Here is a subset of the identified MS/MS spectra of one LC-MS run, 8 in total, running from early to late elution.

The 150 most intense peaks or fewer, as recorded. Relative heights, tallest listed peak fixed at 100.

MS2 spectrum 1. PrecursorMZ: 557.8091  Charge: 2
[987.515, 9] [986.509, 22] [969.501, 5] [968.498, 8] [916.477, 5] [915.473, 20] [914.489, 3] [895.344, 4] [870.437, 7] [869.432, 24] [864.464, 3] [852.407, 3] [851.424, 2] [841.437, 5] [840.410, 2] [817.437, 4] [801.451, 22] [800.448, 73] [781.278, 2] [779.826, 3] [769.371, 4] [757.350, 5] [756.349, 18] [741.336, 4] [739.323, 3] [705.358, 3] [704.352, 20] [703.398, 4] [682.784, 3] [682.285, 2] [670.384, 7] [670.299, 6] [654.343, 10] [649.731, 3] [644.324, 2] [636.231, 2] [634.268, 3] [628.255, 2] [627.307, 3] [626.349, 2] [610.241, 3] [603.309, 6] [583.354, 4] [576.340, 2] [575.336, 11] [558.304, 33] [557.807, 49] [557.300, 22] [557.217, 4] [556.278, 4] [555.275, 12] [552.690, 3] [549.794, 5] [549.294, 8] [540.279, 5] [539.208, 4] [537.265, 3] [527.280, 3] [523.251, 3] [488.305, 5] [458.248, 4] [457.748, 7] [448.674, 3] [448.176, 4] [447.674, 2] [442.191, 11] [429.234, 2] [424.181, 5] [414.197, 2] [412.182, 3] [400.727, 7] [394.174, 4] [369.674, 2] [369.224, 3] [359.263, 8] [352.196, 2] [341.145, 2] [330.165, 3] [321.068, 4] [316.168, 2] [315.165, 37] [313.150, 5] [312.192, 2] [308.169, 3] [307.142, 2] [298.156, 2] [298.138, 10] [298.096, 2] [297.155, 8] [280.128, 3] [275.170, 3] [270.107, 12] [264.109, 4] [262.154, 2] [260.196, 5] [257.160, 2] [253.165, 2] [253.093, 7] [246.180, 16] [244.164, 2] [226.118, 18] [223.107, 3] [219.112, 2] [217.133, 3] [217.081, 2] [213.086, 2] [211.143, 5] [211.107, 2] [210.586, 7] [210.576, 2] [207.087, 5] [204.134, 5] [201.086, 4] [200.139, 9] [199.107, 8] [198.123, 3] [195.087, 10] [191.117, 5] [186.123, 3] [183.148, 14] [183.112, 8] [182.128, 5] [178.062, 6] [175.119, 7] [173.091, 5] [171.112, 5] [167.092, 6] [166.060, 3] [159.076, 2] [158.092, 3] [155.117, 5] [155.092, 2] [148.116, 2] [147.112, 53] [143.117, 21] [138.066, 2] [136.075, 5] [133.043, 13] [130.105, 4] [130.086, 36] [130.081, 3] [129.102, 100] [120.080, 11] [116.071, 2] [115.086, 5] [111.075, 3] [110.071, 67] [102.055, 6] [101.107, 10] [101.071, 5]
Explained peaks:
ion	m/z
y1 +K	147.112
y2 +V	246.180
y3 +L	359.263
y4 +E	488.305
y5 +S	575.336
y6 +Q	703.398
y7 +P	800.448
y7²⁺	400.727
y8 +D	915.473
y9 +A	986.509
b2 +KA	200.139
b3 +D	315.165
b5 +PQ	540.279
b6 +S	627.307
b7 +E	756.349
b8 +L	869.432
b9 +V	968.498
y1-H2O	129.102
y1-NH3	130.086
b2-H2O	182.128
b2-NH3	183.112
b3-H2O	297.155
b3-NH3	298.138
b5-NH3	523.251
b7-NH3	739.323
b7-H2O²⁺	369.674
b8-H2O	851.424
b8-NH3	852.407
a1	101.107
a8	841.437
precursor-NH3²⁺	549.294
precursor²⁺	557.807
internal-PQ-CO	198.123
internal-DP	213.086
internal-SE	217.081
internal-PQ	226.118
internal-PQS	313.150
internal-SEL	330.165
internal-DPQ	341.145
internal-ADPQ	412.182
internal-SELV	429.234
internal-PQSE	442.191
internal-PQSEL	555.275
internal-PQSELV	654.343
imm. Q	101.071
imm. E	102.055
y1-H2O isotope	130.105
y1 isotope	148.116
b3-H2O isotope	298.156
b3 isotope	316.168
precursor-NH3²⁺ isotope	549.794
internal-PQSEL isotope	556.278
precursor²⁺ isotope	558.304
y5 isotope	576.340
b7 isotope	757.350
y7 isotope	801.451
b8 isotope	870.437
y8 isotope	916.477
b9 isotope	969.501
y9 isotope	987.515
Peptide: KADPQSELVK
Assignment confidence: 99%
Formula: C48H83N13O17 | Protein: Uncharacterized protein LOC116289438 (LOC116289438, A0A6P8HHZ6)

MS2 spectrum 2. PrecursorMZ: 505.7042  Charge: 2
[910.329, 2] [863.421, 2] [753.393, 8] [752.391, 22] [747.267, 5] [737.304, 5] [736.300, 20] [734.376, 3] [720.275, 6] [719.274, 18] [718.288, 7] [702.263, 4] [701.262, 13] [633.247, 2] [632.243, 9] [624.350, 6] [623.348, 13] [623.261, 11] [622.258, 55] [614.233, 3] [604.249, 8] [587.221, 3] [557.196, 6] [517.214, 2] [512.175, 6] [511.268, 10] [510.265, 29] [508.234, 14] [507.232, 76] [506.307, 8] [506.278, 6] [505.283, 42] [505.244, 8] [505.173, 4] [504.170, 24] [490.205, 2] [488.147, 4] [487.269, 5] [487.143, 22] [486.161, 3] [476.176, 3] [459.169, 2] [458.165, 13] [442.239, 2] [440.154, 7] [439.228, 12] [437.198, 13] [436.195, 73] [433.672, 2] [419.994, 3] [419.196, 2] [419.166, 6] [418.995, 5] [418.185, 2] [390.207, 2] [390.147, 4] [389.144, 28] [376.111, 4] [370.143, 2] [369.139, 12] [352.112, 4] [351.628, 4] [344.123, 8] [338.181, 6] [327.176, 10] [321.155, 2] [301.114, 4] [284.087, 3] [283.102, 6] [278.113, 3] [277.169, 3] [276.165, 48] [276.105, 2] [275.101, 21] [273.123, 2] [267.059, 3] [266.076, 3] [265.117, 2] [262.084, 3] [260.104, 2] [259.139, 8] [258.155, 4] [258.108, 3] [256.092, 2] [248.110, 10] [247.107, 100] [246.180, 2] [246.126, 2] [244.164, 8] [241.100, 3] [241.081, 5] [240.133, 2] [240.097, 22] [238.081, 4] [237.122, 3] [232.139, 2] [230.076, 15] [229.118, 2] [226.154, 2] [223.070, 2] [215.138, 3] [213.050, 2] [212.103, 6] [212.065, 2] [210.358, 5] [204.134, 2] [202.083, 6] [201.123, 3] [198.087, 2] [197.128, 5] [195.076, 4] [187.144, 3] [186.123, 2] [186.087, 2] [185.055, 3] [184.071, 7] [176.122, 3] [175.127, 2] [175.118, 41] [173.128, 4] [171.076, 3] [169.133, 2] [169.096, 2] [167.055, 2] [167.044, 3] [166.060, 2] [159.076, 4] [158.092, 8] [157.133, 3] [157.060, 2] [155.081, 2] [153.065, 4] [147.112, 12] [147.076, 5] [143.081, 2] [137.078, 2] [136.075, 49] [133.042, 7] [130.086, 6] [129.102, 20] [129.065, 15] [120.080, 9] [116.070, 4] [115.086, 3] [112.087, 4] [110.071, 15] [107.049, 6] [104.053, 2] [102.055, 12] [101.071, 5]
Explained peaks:
ion	m/z
y1 +R	175.118
y2 +T	276.165
y3 +C[Carbamidomethyl]	436.195
y5 +DA	622.258
y6 +N	736.300
b2 +[Gln->pyro-Glu]-QY	275.101
b3 +N	389.144
y1-NH3	158.092
y2-H2O	258.155
y2-NH3	259.139
y3-H2O	418.185
y3-NH3	419.166
y4-NH3	490.205
y5-H2O	604.249
y6-H2O	718.288
y6-NH3	719.274
b4-H2O	486.161
b4-NH3	487.143
b5-H2O	557.196
a2	247.107
internal-ND-CO	202.083
internal-ND	230.076
internal-C[Carbamidomethyl]T	262.084
internal-YN	278.113
internal-NDA	301.114
imm. Q	101.071
imm. R-NH3	112.087
imm. C(cam)	133.042
imm. Y	136.075
imm. Y isotope	137.078
y1 isotope	176.122
a2 isotope	248.110
b2 isotope	276.105
y2 isotope	277.169
b3 isotope	390.147
y3 isotope	437.198
b4-NH3 isotope	488.147
y5 isotope	623.261
y6-NH3 isotope	720.275
y6 isotope	737.304
Peptide: [Gln->pyro-Glu]-QYNDAC[Carbamidomethyl]TR
Assignment confidence: 99%
Formula: C40H59N13O16S | Protein: Tropomyosin-like (LOC116303629, A0A6P8IPS3)

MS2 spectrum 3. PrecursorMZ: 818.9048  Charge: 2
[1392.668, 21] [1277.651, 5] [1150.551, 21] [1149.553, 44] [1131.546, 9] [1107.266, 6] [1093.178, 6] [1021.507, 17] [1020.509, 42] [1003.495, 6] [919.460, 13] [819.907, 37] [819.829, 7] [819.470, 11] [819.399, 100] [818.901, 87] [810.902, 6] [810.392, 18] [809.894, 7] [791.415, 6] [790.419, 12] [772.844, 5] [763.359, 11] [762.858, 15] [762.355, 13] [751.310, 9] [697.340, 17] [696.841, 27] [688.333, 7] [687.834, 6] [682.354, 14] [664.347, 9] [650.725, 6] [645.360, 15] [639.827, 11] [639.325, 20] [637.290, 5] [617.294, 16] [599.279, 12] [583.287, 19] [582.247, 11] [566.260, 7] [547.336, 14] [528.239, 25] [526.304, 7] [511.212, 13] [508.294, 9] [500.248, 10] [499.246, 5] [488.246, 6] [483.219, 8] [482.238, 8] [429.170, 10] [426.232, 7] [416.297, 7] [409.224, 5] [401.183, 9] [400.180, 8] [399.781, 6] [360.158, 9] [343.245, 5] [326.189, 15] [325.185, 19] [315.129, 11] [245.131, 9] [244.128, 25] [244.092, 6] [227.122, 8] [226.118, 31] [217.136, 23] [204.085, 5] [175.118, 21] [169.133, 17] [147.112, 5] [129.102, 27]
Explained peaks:
ion	m/z
y1 +R	175.118
y3 +LK	416.297
y4 +M	547.336
y6 +NE	790.419
y7 +E	919.460
y8 +T	1020.509
y9 +E	1149.553
y10 +K	1277.651
y10²⁺	639.325
y11 +D	1392.668
y11²⁺	696.841
y12²⁺ +M	762.355
b3 +LMD	360.158
b4 +K	488.246
b5 +E	617.294
y8-NH3	1003.495
y9-H2O	1131.546
y11-H2O²⁺	687.834
y11-NH3²⁺	688.333
b5-H2O	599.279
a2	217.136
precursor-H2O²⁺	809.894
precursor-NH3²⁺	810.392
precursor²⁺	818.901
internal-EN	244.092
internal-DK	244.128
internal-ML	245.131
y10²⁺ isotope	639.827
y11²⁺ isotope	697.340
y12²⁺ isotope	762.858
y12²⁺ 2nd isotope	763.359
y6 isotope	791.415
precursor²⁺ isotope	819.399
precursor²⁺ 2nd isotope	819.907
y8 isotope	1021.507
y9 isotope	1150.551
Peptide: LMDKETENEMLKR
Assignment confidence: 99%
Formula: C67H117N19O24S2 | Protein: Major antigen-like (LOC116302485, A0A6P8ILG1)

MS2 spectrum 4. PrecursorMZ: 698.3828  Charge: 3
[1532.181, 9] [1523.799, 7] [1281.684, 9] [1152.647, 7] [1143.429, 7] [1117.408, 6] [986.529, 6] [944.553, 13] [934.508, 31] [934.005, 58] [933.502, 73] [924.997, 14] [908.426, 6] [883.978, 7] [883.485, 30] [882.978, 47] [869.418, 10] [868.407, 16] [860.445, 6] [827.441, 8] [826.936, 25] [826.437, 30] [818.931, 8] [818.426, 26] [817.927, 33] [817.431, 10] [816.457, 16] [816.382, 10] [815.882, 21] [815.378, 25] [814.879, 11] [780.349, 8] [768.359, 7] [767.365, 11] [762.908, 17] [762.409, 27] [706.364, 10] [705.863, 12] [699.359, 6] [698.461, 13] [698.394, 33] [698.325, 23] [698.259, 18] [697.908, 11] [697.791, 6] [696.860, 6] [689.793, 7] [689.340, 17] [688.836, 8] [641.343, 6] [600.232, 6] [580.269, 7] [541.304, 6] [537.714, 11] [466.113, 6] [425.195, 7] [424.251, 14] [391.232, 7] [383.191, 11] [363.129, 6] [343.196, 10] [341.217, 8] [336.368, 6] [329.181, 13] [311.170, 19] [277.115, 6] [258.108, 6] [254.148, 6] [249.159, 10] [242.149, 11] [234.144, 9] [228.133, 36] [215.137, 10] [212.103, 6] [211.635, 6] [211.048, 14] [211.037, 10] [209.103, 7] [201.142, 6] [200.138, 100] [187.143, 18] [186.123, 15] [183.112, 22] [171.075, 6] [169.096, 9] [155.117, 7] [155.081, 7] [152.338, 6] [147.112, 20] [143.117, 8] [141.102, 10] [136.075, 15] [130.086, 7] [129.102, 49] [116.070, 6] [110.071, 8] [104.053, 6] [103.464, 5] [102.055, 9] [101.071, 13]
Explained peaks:
ion	m/z
y1 +K	147.112
y7	816.457
y8 +K	944.553
y9²⁺ +H	541.304
y10 +A	1152.647
y11 +E	1281.684
y11²⁺	641.343
y12²⁺ +E	705.863
y13 +L	1523.799
y13²⁺	762.409
y14²⁺ +Q	826.437
y15²⁺ +I	882.978
y16²⁺ +T	933.502
b2 +NL	228.133
b3 +T	329.181
y1-H2O	129.102
y1-NH3	130.086
y14-H2O²⁺	817.431
y14-NH3²⁺	817.927
y16-NH3²⁺	924.997
b3-H2O	311.170
b4-H2O	424.251
a2	200.138
internal-KG	186.123
internal-LT-CO	187.143
internal-AH	209.103
internal-LT	215.137
internal-IQ	242.149
internal-EQ	258.108
internal-TIQ	343.196
imm. Q	101.071
imm. E	102.055
imm. H	110.071
a2 isotope	201.142
y12²⁺ isotope	706.364
y13²⁺ isotope	762.908
y14-NH3²⁺ isotope	818.426
y14-NH3²⁺ 2nd isotope	818.931
y14²⁺ isotope	826.936
y14²⁺ 2nd isotope	827.441
y15²⁺ isotope	883.485
y16²⁺ isotope	934.005
y16²⁺ 2nd isotope	934.508
Peptide: NLTIQLEEAHKGNEQLKK
Assignment confidence: 99%
Formula: C90H153N27O30 | Protein: GRIP and coiled-coil domain-containing protein 2-like (LOC116301995, A0A6P8IJG5)

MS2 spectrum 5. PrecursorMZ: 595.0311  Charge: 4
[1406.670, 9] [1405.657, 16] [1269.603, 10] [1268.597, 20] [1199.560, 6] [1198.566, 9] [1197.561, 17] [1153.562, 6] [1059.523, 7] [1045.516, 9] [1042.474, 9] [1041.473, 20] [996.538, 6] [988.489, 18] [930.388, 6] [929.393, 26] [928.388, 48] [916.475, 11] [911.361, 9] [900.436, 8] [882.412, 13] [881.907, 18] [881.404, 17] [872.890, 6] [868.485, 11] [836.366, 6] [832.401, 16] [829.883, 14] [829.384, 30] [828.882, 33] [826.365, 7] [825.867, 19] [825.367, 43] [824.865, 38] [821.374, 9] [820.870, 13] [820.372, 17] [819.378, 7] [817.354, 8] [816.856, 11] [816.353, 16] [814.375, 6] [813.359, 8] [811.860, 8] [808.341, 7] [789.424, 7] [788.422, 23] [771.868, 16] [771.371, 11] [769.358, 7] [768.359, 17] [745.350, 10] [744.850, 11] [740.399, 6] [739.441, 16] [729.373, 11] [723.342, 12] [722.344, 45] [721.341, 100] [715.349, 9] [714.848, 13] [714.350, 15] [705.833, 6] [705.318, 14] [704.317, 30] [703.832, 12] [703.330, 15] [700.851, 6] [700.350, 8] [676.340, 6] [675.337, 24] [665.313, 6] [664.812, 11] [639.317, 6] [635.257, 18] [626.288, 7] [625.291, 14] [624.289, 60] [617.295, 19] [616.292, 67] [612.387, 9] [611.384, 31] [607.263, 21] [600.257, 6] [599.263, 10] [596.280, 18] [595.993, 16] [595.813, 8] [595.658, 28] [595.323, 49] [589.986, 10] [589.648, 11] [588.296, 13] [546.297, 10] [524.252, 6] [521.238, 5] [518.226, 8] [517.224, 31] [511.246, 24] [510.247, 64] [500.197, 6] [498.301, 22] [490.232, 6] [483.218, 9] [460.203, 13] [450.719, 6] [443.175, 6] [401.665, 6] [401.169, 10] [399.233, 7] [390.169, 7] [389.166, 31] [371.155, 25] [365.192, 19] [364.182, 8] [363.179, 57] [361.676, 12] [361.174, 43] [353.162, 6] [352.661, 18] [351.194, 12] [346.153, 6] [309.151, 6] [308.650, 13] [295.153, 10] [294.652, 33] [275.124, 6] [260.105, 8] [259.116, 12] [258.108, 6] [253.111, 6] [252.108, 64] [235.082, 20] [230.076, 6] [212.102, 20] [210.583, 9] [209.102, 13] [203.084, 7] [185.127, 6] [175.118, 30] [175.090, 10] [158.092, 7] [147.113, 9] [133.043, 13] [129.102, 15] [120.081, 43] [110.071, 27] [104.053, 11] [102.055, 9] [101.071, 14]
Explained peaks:
ion	m/z
y1 +R	175.118
y3 +GM	363.179
y4 +F	510.247
y5 +N	624.289
y6 +P	721.341
y6²⁺	361.174
y7 +D	836.366
y13²⁺	744.850
y14²⁺ +C[Carbamidomethyl]	824.865
y15²⁺ +I	881.404
b2 +NH	252.108
b3 +H	389.166
b4 +A	460.203
b5 +G	517.224
b5²⁺	259.116
b6 +V	616.292
b6²⁺	308.650
b7 +I	729.373
b7²⁺	365.192
b12²⁺	664.812
b13²⁺ +V	714.350
b14²⁺ +N	771.371
b15²⁺ +D	828.882
y1-NH3	158.092
y3-NH3	346.153
y5-NH3	607.263
y6-NH3	704.317
y6-NH3²⁺	352.661
y14-NH3²⁺	816.353
y15-NH3²⁺	872.890
b2-NH3	235.082
b3-H2O	371.155
b4-NH3	443.175
b5-NH3	500.197
b6-NH3	599.263
b13-NH3²⁺	705.833
b15-NH3²⁺	820.372
a6	588.296
internal-HA	209.102
internal-PN	212.102
internal-ND	230.076
internal-HH	275.124
internal-PGVND	483.218
imm. E	102.055
imm. M	104.053
imm. H	110.071
imm. F	120.081
imm. C(cam)	133.043
b2 isotope	253.111
b6²⁺ isotope	309.151
y6-NH3²⁺ isotope	353.162
y6²⁺ isotope	361.676
y3 isotope	364.182
b3 isotope	390.169
y4 isotope	511.246
b5 isotope	518.226
b6 isotope	617.295
y5 isotope	625.291
b12²⁺ isotope	665.313
y6-NH3 isotope	705.318
b13²⁺ isotope	714.848
b13²⁺ 2nd isotope	715.349
y6 isotope	722.344
y6 2nd isotope	723.342
y13²⁺ isotope	745.350
b14²⁺ isotope	771.868
y14-NH3²⁺ isotope	816.856
y14-NH3²⁺ 2nd isotope	817.354
b15-NH3²⁺ isotope	820.870
b15-NH3²⁺ 2nd isotope	821.374
y14²⁺ isotope	825.367
y14²⁺ 2nd isotope	825.867
y14²⁺ 3rd isotope	826.365
b15²⁺ isotope	829.384
b15²⁺ 2nd isotope	829.883
y15²⁺ isotope	881.907
y15²⁺ 2nd isotope	882.412
Peptide: NHHAGVIC[Carbamidomethyl]ERPGVNDPNFGMR
Assignment confidence: 99%
Formula: C99H153N35O30S2

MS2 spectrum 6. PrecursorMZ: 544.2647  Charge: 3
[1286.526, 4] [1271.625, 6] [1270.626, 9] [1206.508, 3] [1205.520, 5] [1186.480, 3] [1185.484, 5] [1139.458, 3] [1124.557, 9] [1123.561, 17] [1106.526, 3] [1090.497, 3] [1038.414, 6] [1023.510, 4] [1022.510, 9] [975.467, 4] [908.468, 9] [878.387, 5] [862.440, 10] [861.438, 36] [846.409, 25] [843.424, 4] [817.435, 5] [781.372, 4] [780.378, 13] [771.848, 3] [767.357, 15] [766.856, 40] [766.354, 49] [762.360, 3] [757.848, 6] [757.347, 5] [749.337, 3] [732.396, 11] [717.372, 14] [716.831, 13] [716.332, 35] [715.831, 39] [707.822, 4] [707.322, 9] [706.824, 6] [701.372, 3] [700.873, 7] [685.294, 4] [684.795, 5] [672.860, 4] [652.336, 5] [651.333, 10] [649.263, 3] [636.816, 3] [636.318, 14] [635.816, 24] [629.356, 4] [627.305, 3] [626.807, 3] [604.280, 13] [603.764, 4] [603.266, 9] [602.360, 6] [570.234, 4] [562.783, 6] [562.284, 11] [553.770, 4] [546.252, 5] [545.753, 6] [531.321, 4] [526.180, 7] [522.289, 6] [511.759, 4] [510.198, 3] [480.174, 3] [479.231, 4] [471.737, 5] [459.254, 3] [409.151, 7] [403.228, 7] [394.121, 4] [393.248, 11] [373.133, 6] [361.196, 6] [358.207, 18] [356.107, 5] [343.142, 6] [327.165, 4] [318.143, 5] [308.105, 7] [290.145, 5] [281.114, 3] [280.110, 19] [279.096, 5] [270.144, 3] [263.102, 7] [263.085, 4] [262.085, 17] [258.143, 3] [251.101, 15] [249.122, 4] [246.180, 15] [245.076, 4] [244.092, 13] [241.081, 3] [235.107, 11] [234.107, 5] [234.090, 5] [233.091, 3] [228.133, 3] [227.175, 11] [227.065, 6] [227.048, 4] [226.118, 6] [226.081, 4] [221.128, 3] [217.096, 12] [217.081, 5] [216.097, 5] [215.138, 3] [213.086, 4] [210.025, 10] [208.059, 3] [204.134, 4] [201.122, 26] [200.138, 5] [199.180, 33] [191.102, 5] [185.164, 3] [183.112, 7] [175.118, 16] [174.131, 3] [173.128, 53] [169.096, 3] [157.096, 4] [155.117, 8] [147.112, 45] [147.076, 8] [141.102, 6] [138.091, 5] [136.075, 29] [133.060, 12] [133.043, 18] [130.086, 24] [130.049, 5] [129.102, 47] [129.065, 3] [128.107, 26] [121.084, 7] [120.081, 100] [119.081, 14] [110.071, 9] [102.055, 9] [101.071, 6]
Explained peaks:
ion	m/z
y1 +K	147.112
y2 +V	246.180
y3 +F	393.248
y4 +E	522.289
y5 +E	651.333
y6 +E	780.378
y7 +K	908.468
y8 +N	1022.510
y8²⁺	511.759
y9 +T	1123.561
y9²⁺	562.284
y10 +F	1270.626
y10²⁺	635.816
y11²⁺ +C[Carbamidomethyl]	715.831
y12²⁺ +T	766.354
b2 +VT	201.122
y1-H2O	129.102
y1-NH3	130.086
y6-H2O	762.360
y9-NH3	1106.526
y9-NH3²⁺	553.770
y10-H2O²⁺	626.807
y11-H2O²⁺	706.824
y11-NH3²⁺	707.322
y12-H2O²⁺	757.347
y12-NH3²⁺	757.848
b2-H2O	183.112
b3-H2O	343.142
b11-NH3²⁺	684.795
a2	173.128
internal-TN	216.097
internal-FT-CO	221.128
internal-TC[Carbamidomethyl]-CO	234.090
internal-FT	249.122
internal-KE	258.143
internal-TC[Carbamidomethyl]	262.085
internal-C[Carbamidomethyl]F-CO	280.110
internal-C[Carbamidomethyl]F	308.105
internal-TC[Carbamidomethyl]F	409.151
internal-TC[Carbamidomethyl]FT	510.198
imm. E	102.055
imm. F	120.081
imm. C(cam)	133.043
imm. F isotope	121.084
a2 isotope	174.131
internal-TC[Carbamidomethyl] isotope	263.085
internal-C[Carbamidomethyl]F-CO isotope	281.114
y9²⁺ isotope	562.783
y10-H2O²⁺ isotope	627.305
y10²⁺ isotope	636.318
y10²⁺ 2nd isotope	636.816
y5 isotope	652.336
b11-NH3²⁺ isotope	685.294
y11-NH3²⁺ isotope	707.822
y11²⁺ isotope	716.332
y11²⁺ 2nd isotope	716.831
y12²⁺ isotope	766.856
y12²⁺ 2nd isotope	767.357
y8 isotope	1023.510
y9 isotope	1124.557
y10 isotope	1271.625
Peptide: VTC[Carbamidomethyl]FTNKEEEFVK
Assignment confidence: 99%
Formula: C72H111N17O24S | Protein: Glyoxalase 3-like (LOC116288450, A0A6P8HEU5)

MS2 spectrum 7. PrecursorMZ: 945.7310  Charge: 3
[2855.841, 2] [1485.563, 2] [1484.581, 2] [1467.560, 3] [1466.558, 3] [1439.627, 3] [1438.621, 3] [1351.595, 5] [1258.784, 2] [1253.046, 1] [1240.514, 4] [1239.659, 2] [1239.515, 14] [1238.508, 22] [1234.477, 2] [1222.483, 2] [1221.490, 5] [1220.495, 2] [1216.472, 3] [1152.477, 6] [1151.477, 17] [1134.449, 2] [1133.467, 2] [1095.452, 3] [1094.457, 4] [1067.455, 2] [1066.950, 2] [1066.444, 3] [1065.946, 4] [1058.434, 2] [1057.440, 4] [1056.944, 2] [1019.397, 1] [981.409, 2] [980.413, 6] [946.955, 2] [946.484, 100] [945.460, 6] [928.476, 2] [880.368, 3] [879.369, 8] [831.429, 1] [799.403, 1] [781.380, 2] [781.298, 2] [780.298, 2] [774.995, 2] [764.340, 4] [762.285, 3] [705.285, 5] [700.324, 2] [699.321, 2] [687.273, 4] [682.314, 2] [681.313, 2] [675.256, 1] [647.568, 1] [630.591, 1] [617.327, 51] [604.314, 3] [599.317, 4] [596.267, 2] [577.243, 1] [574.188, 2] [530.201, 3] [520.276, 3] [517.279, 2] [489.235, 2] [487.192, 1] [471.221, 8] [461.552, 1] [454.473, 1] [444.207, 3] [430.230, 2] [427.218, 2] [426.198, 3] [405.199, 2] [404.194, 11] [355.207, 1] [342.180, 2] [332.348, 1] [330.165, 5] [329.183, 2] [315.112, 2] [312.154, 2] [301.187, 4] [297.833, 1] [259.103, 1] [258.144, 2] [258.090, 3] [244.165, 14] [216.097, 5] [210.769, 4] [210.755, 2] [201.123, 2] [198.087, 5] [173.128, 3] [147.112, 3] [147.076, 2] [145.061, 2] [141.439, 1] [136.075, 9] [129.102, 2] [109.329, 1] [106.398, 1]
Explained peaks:
ion	m/z
y1 +K	147.112
y2 +P	244.165
y3 +C[Carbamidomethyl]	404.194
y4 +L	517.279
y5 +S	604.314
y6 +C[Carbamidomethyl]	764.340
y7 +D	879.369
y8 +T	980.413
y9 +N	1094.457
y10 +G	1151.477
y11 +S	1238.508
y12 +I	1351.595
y13 +S	1438.621
y20²⁺	1065.946
b2 +GS	145.061
b3 +A	216.097
b4 +L	329.183
b5 +D	444.207
b7 +C[Carbamidomethyl]T	705.285
b10 +PC[Carbamidomethyl]G	1019.397
b13 +AGS	1234.477
b15 +YS	1484.581
y1-H2O	129.102
y10-H2O	1133.467
y10-NH3	1134.449
y11-H2O	1220.495
y11-NH3	1221.490
y20-H2O²⁺	1056.944
y20-NH3²⁺	1057.440
b3-H2O	198.087
b5-H2O	426.198
b7-H2O	687.273
b13-H2O	1216.472
b15-H2O	1466.558
a4	301.187
internal-SI-CO	173.128
internal-SI	201.123
internal-PC[Carbamidomethyl]	258.090
internal-ISG	258.144
internal-SGN	259.103
internal-PC[Carbamidomethyl]G	315.112
internal-PC[Carbamidomethyl]GAGS	530.201
imm. Y	136.075
y3 isotope	405.199
y7 isotope	880.368
y8 isotope	981.409
y20²⁺ isotope	1066.444
y20²⁺ 2nd isotope	1066.950
y20²⁺ 3rd isotope	1067.455
y9 isotope	1095.452
y10 isotope	1152.477
y11 isotope	1239.515
y11 2nd isotope	1240.514
y13 isotope	1439.627
b15-H2O isotope	1467.560
Peptide: GSALDC[Carbamidomethyl]TPC[Carbamidomethyl]GAGSYSISGNTDC[Carbamidomethyl]SLC[Carbamidomethyl]PK
Assignment confidence: 99%
Formula: C112H179N33O45S4 | Protein: UPF0577 protein KIAA1324-like (LOC116295656, A0A6P8HVN7)

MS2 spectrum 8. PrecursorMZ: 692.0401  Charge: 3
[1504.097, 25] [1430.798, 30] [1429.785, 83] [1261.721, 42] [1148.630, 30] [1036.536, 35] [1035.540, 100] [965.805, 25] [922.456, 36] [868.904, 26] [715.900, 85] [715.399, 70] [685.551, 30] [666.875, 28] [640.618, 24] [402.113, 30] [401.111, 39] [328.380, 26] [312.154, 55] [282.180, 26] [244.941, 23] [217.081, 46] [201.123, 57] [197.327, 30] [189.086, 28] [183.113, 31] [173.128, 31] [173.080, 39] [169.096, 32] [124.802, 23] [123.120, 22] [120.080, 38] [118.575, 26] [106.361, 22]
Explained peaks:
ion	m/z
y7	922.456
y8 +I	1035.540
y9 +L	1148.630
y10 +L	1261.721
y11²⁺ +A	666.875
y12 +P	1429.785
y12²⁺	715.399
b2 +IS	201.123
b2-H2O	183.113
b3-H2O	312.154
a2	173.128
internal-PA	169.096
internal-SE-CO	189.086
internal-SE	217.081
internal-PAL	282.180
imm. F	120.080
y12²⁺ isotope	715.900
y8 isotope	1036.536
y12 isotope	1430.798
Peptide: ISEVDTPALLIDLDKFER
Assignment confidence: 90%
Formula: C93H152N22O31 | Protein: Uncharacterized protein LOC116290248 (LOC116290248, A0A6P8HKI2)

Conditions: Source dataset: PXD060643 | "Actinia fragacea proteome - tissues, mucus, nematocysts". Taxon: Actinia fragacea. Protease used: trypsin. The instrument in this experiment was Q Exactive HF.